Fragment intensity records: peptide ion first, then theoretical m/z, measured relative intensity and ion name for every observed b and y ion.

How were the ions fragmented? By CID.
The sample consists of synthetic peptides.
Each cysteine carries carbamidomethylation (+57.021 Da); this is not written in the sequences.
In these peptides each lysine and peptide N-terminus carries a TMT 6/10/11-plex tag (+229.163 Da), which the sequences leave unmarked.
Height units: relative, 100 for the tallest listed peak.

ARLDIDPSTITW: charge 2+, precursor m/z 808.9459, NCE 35
306.1448 <6> [y2] 457.3084 <52> [b2] 505.7953 <1> [b7^2+] 549.3113 <3> [b8^2+] 570.3925 <1> [b3]
599.8351 <15> [b9^2+] 656.3771 <27> [b10^2+] 685.4194 <30> [b4] 704.3614 <52> [y6] 706.9009 <28> [b11^2+]
798.5035 <2> [b5] 913.5305 <100> [b6] 932.4724 <2> [y8] 1097.6152 <2> [b8] 1198.6630 <4> [b9]
1311.7469 <10> [b10] 1412.7947 <2> [b11]

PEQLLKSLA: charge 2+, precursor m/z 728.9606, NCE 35
456.2656 <24> [b2] 501.3315 <2> [y7^2+] 565.8528 <1> [y8^2+] 584.3242 <83> [b3] 627.8947 <61> [b7^2+]
647.4290 <21> [y4] 684.4368 <100> [b8^2+] 697.4082 <38> [b4] 760.5130 <19> [y5] 810.4922 <16> [b5]
873.5970 <11> [y6] 1001.6556 <22> [y7] 1130.6982 <4> [y8]

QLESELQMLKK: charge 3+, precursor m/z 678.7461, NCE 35
358.2288 <41> [b1] 367.2704 <10> [y2^2+] 376.2757 <55> [y1] 423.8125 <21> [y3^2+] 471.3128 <21> [b2]
489.3327 <52> [y4^2+] 553.3620 <34> [y5^2+] 600.3555 <59> [b3] 609.9041 <100> [y6^2+] 687.3875 <7> [b4]
717.9413 <100> [y8^2+] 733.5336 <41> [y2] 782.4626 <69> [y9^2+] 816.4301 <83> [b5] 829.9812 <55> [b10^2+]
839.0047 <97> [y10^2+] 846.6177 <28> [y3] 929.5141 <41> [b6] 977.6582 <24> [y4] 1057.5728 <21> [b7]
1105.7168 <7> [y5] 1188.6132 <10> [b8] 1301.6973 <10> [b9]